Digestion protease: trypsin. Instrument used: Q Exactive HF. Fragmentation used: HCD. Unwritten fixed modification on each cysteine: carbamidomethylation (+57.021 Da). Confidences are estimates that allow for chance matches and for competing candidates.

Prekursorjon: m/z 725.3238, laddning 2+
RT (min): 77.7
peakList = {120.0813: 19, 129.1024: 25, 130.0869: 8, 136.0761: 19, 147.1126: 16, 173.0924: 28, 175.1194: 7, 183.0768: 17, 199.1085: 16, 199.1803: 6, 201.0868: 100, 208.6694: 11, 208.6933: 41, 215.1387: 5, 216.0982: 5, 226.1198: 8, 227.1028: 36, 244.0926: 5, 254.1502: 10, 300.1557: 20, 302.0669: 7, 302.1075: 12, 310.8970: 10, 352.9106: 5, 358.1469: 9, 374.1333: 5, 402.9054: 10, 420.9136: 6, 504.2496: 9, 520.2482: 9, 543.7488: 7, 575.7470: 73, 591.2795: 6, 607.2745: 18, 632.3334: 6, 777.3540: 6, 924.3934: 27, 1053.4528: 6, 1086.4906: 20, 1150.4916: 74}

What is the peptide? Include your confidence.
EAVPEM[Oxidation]WSPEMK 95%

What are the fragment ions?
147.11 [y1], 504.25 [y4], 591.28 [y5], 777.35 [y6], 924.39 [y7], 1150.49 [y9], 575.75 [y9^2+], 201.09 [b2], 300.16 [b3], 129.10 [y1-18], 130.09 [y1-17], 1086.49 [y9-64], 543.75 [y9-64^2+], 183.08 [b2-18], 173.09 [a2], 199.11 [internal PE-28], 227.10 [internal PE]

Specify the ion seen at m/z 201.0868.
The m/z 201.0868 peak is b2, meaning the first 2 residues (EA), charge 1+.

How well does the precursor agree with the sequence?
The expected m/z is 725.3231, making the error +1.0 ppm.